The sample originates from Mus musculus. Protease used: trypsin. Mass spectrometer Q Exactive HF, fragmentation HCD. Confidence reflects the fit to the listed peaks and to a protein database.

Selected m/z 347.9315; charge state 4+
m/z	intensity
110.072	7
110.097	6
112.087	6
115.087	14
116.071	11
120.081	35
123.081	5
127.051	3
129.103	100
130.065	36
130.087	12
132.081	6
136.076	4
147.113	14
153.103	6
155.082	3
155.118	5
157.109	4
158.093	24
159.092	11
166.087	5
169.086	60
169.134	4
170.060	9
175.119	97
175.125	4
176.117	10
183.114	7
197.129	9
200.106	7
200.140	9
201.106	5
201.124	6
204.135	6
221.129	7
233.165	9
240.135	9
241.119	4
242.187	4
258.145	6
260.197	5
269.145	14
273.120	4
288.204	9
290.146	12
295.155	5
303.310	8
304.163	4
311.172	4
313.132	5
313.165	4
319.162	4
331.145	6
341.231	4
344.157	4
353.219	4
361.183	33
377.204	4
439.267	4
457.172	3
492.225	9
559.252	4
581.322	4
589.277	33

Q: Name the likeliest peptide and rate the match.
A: KEWDLKPMADR (very high, 99%)

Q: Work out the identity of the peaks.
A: 175.119: y1 +R; 290.146: y2 +D; 361.183: y3 +A; 492.225: y4 +M; 589.277: y5 +P; 258.145: b2 +KE; 559.252: b4 +WD; 157.109: y1-H2O; 158.093: y1-NH3; 273.120: y2-NH3; 344.157: y3-NH3; 240.135: b2-H2O; 241.119: b2-NH3; 112.087: imm. R-NH3; 159.092: imm. W

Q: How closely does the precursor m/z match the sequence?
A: The m/z should be 347.9302 in theory, so the error is +3.6 ppm.

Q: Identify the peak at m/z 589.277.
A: m/z 589.277: y5, the last 5 residues (PMADR), charge 1+.